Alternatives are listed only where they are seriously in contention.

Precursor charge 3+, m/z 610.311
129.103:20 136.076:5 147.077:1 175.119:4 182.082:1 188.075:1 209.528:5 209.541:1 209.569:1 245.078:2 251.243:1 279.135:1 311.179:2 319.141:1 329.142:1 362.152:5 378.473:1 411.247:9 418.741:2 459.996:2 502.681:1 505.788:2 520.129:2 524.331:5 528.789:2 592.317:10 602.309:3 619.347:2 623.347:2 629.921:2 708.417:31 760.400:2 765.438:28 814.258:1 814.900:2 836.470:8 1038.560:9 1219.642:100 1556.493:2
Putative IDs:
- ISKQEYDEAGPSIVHR | 0.90
Modified residues: none
Formula: C79H125N23O27
Explained intensity: 33%
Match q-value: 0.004
Measured neutral mass: 1827.911 Da
Fragment annotation:
| m/z | ion |
|---|---|
| 136.076 | imm. Y |
| 175.119 | y1 |
| 411.247 | y3 |
| 418.741 | y8^2 |
| 524.331 | y4 |
| 708.417 | y6 |
| 765.438 | y7 |
| 814.900 | y14^2 |
| 836.470 | y8 |

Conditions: Taxon: Homo sapiens. Sample conditions: material: lung tumor tissue; clinical group: non-small cell lung carcinoma; extract: MHC class I immunoprecipitation (W6/32), eluted peptides. These are peptides measured without any protease digest. What were the spectra measured on? orbitrap.